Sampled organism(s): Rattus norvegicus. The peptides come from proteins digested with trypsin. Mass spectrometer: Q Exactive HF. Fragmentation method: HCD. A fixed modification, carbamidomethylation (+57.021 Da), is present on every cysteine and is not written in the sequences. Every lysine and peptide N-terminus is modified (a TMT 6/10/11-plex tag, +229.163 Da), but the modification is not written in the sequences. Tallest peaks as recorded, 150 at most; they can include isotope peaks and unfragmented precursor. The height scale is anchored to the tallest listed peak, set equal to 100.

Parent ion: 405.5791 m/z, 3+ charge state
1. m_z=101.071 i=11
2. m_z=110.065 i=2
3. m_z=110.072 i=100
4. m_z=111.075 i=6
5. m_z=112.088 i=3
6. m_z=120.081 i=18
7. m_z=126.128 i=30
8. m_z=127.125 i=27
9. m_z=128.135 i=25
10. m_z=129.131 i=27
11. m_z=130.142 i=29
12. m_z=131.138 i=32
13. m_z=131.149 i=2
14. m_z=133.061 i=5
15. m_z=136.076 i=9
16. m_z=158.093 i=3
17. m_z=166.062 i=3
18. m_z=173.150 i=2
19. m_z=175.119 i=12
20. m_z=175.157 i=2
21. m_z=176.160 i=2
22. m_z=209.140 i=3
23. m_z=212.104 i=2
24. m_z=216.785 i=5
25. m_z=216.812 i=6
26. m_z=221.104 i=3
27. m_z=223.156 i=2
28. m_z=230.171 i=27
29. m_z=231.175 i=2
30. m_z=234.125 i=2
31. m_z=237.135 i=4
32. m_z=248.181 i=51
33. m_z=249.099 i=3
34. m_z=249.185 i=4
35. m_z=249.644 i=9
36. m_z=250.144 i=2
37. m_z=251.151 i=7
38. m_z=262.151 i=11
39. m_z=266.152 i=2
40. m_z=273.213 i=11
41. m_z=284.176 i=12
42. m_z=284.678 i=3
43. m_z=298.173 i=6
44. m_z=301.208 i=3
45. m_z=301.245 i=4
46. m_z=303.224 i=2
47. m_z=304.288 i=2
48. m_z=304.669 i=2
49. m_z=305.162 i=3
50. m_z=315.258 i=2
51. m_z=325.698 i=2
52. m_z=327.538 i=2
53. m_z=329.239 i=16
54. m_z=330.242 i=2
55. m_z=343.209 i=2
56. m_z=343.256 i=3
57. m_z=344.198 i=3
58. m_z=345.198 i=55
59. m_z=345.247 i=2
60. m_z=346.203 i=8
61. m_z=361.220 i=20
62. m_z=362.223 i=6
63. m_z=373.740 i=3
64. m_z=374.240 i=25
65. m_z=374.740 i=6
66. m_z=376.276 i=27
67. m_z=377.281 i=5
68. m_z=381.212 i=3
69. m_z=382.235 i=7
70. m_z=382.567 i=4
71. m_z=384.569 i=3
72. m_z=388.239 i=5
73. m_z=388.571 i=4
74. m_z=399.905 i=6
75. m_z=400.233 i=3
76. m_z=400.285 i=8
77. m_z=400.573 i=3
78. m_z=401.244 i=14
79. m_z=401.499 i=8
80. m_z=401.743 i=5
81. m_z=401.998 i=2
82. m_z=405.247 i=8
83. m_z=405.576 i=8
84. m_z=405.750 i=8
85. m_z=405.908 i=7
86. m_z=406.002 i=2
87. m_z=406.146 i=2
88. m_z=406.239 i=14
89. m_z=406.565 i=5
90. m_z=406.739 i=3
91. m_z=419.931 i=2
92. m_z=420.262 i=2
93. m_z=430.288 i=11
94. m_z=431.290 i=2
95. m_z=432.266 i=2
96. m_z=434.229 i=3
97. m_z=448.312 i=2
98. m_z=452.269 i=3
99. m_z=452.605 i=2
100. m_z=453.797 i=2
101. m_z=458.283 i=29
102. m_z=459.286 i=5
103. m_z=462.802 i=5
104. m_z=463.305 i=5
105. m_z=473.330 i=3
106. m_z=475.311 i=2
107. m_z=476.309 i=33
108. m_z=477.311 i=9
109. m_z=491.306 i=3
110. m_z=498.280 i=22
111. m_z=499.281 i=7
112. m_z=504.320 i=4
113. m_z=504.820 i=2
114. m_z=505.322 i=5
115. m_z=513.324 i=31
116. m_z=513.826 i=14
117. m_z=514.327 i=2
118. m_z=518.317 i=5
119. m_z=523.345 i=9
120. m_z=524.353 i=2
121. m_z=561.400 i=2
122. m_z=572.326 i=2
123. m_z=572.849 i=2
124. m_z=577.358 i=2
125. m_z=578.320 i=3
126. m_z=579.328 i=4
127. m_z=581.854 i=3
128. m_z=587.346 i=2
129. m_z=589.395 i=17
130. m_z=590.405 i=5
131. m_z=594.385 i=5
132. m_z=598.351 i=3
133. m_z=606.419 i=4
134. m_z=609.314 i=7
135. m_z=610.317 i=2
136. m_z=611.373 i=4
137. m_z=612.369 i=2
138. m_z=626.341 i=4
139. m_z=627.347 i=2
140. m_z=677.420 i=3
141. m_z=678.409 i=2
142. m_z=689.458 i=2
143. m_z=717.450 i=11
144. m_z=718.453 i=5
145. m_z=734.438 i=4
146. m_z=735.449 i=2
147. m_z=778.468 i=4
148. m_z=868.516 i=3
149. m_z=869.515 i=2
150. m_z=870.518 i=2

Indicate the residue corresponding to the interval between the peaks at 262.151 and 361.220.
Observed 99.069, residue mass 99.068, matched to valine (V).

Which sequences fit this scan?
VFLQHVSR, near certain

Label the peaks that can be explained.
110.072 imm H, 476.309 b2+, 131.138 reporter, 126.128 reporter, 130.142 reporter, 230.171 cleaved tag, 129.131 reporter, 127.125 reporter, 128.135 reporter, 498.280 y4+, 361.220 y3+, 120.081 imm F, 589.395 b3+, 329.239 b1+, 175.119 y1+, 717.450 b4+, 101.071 imm Q, 262.151 y2+, 249.644 y4++, 477.311 b2+ M+1, 609.314 y5-NH3+, 499.281 y4+ M+1, 111.075 imm H M+1, 399.905 precursor-NH3+++, 362.223 y3+ M+1, 718.453 b4+ M+1, 626.341 y5+, 301.245 a1+, 158.093 y1-NH3+, 305.162 y5-NH3++, 112.088 imm R-NH3, 304.669 y5-H2O++, 343.209 y3-H2O+, 561.400 a3+, 610.317 y5-NH3+ M+1, 689.458 a4+, 448.312 a2+, 250.144 y4++ M+1, 330.242 b1+ M+1, 231.175 cleaved tag M+1, 627.347 y5+ M+1, 131.149 reporter